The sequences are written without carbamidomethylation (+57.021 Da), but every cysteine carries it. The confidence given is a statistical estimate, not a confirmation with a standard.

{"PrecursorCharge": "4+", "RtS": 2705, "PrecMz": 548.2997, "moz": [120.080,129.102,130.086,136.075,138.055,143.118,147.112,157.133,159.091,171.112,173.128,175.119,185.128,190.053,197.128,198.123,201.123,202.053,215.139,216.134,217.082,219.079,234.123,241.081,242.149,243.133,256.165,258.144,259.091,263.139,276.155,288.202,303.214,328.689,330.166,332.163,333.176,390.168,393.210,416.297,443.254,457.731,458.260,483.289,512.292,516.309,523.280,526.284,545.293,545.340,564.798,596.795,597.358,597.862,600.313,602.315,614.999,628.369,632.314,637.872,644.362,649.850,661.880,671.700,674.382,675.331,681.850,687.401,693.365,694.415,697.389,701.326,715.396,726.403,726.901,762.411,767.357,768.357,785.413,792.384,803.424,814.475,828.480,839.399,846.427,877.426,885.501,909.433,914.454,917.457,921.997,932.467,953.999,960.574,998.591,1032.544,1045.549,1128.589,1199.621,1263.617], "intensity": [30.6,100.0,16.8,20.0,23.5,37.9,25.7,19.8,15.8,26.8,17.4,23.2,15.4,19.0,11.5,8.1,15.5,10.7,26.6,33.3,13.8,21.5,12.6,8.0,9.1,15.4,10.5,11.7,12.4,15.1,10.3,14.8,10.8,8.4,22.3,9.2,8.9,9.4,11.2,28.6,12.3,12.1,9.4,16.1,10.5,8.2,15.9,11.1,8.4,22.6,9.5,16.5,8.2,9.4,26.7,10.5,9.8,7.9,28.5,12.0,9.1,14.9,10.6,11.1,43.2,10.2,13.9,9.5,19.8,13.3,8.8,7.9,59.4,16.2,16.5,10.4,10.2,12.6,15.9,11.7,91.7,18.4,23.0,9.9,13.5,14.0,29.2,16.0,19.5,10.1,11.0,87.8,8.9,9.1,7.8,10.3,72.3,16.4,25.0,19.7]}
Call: IGISKSELVAM(ox)LEEEELRK
Certainty: high
Also possible: none close
Mods: oxidation on M11 | Molecular formula: C94H164N24O33S | Calculated mass: 2189.1613 Da | Precursor error: +3.8 ppm | Matched intensity: 64% | Cleavages seen: 15 of 18 | Organism: Homo sapiens | Precursor neutral mass: 2189.170 Da
Ion assignments: 147.112 -> y1; 303.214 -> y2; 416.297 -> y3; 545.340 -> y4; 674.382 -> y5; 803.424 -> y6; 932.467 -> y7; 1045.549 -> y8; 523.280 -> y8^2+; 596.795 -> y9^2+; 1263.617 -> y10; 632.314 -> y10^2+; 681.850 -> y11^2+; 846.427 -> y14^2+; 953.999 -> y16^2+; 171.112 -> b2; 715.396 -> b7; 828.480 -> b8; 998.591 -> b10; 129.102 -> y1-18; 130.086 -> y1-17; 328.689 -> y5-18^2+; 785.413 -> y6-18; 393.210 -> y6-18^2+; 914.454 -> y7-18; 457.731 -> y7-18^2+; 1199.621 -> y10-64; 600.313 -> y10-64^2+; 649.850 -> y11-64^2+; 921.997 -> y16-64^2+; 697.389 -> b7-18; 1128.589 -> b11-17; 564.798 -> b11-17^2+; 143.118 -> a2; 687.401 -> a7; 173.128 -> internal-IS-28; 198.123 -> internal-SK-18; 201.123 -> internal-IS; 215.139 -> internal-EL-28; 216.134 -> internal-SK; 217.082 -> internal-SE; 219.079 -> internal-AM(ox); 241.081 -> internal-EE-18; 243.133 -> internal-EL; 258.144 -> internal-GIS; 259.091 -> internal-EE; 330.166 -> internal-SEL; 332.163 -> internal-AM(ox)L; 390.168 -> internal-M(ox)LE; 458.260 -> internal-KSEL

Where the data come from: The sample under study is from Homo sapiens. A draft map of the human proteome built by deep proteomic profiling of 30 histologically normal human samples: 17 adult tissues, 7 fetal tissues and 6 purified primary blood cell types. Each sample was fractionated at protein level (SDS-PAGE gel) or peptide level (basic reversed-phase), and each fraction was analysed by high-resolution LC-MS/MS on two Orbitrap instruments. Conditions of this sample: clinical group: histologically normal; time: fetal; material: heart; extract: basic reversed-phase peptide fractionation; method: basic reversed-phase fractionation, LTQ Orbitrap Elite; fraction: 07. The protease here was trypsin. The method of fragmentation was HCD.